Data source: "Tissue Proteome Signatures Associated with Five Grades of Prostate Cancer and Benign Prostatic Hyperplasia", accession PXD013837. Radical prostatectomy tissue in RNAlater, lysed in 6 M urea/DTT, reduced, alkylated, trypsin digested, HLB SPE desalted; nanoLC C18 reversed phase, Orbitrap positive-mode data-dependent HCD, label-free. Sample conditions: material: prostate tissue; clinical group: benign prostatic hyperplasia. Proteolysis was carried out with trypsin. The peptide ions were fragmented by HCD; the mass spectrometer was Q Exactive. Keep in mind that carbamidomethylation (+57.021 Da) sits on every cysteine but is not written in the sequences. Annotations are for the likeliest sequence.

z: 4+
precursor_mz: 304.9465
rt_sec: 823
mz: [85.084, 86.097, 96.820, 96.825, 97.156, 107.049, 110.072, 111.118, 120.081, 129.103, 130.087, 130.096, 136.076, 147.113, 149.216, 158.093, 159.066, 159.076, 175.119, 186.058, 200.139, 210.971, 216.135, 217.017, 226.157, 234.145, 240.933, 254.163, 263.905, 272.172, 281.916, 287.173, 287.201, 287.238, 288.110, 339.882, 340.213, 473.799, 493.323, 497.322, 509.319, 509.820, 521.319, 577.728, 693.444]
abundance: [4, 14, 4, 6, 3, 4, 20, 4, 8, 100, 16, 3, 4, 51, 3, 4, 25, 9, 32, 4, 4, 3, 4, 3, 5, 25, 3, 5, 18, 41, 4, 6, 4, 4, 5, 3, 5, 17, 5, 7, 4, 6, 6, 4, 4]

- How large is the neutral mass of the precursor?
  The neutral mass is 1215.757 Da, from (m/z − 1.00728) × 4.

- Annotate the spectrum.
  {"175.119": "y1+", "272.172": "y2+", "497.322": "y4+", "693.444": "y6+", "473.799": "y8++", "509.319": "y9++", "339.882": "y9+++", "200.139": "b2+", "158.093": "y1-NH3+", "254.163": "y2-H2O+"}

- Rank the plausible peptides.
  AKAPRPVPKPR
Estimated probability: 99%

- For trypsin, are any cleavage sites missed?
  1 missed: after K2.

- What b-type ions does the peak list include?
  b2.